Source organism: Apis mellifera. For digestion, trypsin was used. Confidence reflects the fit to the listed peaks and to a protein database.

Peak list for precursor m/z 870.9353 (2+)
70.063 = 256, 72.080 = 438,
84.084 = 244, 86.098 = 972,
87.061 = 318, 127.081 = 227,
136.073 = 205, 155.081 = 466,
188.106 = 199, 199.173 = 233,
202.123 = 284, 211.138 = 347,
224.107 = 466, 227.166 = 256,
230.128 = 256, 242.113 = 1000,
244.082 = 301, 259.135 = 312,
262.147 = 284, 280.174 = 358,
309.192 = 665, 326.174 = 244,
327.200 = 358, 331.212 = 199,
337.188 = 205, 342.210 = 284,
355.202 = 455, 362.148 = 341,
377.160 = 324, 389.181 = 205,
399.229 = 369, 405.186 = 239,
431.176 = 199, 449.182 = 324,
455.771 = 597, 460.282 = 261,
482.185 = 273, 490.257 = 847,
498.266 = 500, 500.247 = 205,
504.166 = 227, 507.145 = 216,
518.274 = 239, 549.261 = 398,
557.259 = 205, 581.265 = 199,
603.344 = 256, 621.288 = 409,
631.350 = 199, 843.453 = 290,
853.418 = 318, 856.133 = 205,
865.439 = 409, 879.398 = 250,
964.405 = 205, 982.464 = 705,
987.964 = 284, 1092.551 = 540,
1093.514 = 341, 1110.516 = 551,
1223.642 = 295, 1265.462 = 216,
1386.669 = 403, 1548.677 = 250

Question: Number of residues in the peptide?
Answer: 15 residues in total.

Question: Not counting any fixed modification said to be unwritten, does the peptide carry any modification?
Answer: Modifications to report: none.

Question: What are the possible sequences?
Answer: GPSLYLQEYSIIDDK
Match probability: 99%
Close rivals: none found

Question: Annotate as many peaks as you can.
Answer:
242.113  b3
86.098  Imm-L/I
490.257  y4
982.464  y8
1110.516  y9
1092.551  y9-H2O
155.081  b2
224.107  b3-H2O
355.202  b4
1386.669  y11
327.200  a4
1093.514  y9-NH3
377.160  y3
853.418  y7
1223.642  y10
262.147  y2
70.063  Imm-P
603.344  y5
84.084  Imm-K-NH3
518.274  b5
136.073  Imm-Y
337.188  b4-H2O
500.247  b5-H2O
631.350  b6

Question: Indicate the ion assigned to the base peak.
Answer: The peak at m/z 242.113 is b3: the first 3 residues (GPS), charge 1+.

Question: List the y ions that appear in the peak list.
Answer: y2, y3, y4, y5, y7, y8, y9, y10 and y11.

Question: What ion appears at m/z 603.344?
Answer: It is y5 at m/z 603.344: the last 5 residues (IIDDK), charge 1+.

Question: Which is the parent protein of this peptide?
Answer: Glutamine-rich protein 2 (LOC102654344, A0A7M7L5T3), residues 72 to 86.